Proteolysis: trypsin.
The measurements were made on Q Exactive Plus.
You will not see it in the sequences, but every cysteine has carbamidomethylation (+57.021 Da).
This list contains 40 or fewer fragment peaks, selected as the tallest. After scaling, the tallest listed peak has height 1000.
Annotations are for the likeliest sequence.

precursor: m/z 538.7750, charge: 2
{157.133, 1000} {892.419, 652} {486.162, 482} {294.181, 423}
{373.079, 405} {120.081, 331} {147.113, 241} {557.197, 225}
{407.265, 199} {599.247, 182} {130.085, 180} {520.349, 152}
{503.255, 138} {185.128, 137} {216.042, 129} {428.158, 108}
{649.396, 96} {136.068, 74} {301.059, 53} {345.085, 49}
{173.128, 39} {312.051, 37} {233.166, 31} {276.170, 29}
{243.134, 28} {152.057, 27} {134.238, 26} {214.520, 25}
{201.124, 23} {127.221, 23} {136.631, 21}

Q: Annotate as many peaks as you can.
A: 147.113 -> y1 | 294.181 -> y2 | 407.265 -> y3 | 520.349 -> y4 | 649.396 -> y5 | 892.419 -> y6 | 503.255 -> y7^2 | 185.128 -> b2 | 428.158 -> b3 | 557.197 -> b4 | 130.085 -> y1-17 | 276.170 -> y2-18 | 157.133 -> a2 | 243.134 -> int(EL) | 345.085 -> int(Y[Phospho]E-28) | 373.079 -> int(Y[Phospho]E) | 486.162 -> int(IY[Phospho]E) | 599.247 -> int(IY[Phospho]EL) | 120.081 -> imm(F) | 216.042 -> imm(Y(ph))

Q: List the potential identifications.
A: AIY[Phospho]ELLFK
Posterior probability: 99%

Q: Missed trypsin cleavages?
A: Missed sites: 0.

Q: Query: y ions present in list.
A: y1, y2, y3, y4, y5, y6 and y7.

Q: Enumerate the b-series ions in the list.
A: b2, b3 and b4.